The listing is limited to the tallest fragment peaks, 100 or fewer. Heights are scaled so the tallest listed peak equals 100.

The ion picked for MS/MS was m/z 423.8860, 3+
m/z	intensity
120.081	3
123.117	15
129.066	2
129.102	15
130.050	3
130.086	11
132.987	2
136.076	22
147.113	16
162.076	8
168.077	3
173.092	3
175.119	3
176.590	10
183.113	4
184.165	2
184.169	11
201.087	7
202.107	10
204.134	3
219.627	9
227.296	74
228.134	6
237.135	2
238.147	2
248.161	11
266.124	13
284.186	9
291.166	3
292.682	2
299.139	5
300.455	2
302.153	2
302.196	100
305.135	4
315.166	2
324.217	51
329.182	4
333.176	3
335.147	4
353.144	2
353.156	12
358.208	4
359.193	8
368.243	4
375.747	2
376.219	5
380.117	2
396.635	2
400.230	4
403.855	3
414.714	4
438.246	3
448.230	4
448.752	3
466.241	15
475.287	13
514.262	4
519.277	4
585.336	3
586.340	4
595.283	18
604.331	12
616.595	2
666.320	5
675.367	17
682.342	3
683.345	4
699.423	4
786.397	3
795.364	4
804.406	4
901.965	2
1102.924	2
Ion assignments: 147.113 [y1], 248.161 [y2], 376.219 [y3], 475.287 [y4], 238.147 [y4++], 604.331 [y5], 675.367 [y6], 804.406 [y7], 266.124 [b2], 353.156 [b3], 466.241 [b4], 595.283 [b5], 666.320 [b6], 795.364 [b7], 129.102 [y1-H2O], 130.086 [y1-NH3], 358.208 [y3-H2O], 359.193 [y3-NH3], 329.182 [y6-H2O++], 786.397 [y7-H2O], 335.147 [b3-H2O], 168.077 [b3-H2O++], 448.230 [b4-H2O], 438.246 [a4]
Proposed sequence: HQSLEAEVQTK
Confidence: 99%
Formula: C53H88N16O20; Calculated mass: 1268.6361 Da; Error: +0.1 ppm; Share of listed intensity explained: 32%; Backbone bonds with an ion: 9 of 10; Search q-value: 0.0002; Species: Homo sapiens; Neutral mass: 1268.636 Da

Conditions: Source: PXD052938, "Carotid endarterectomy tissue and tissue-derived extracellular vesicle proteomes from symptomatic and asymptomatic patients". Derived from Homo sapiens. The digestion used trypsin. Peptides were fragmented with HCD and the spectra were recorded on Orbitrap Exploris 480.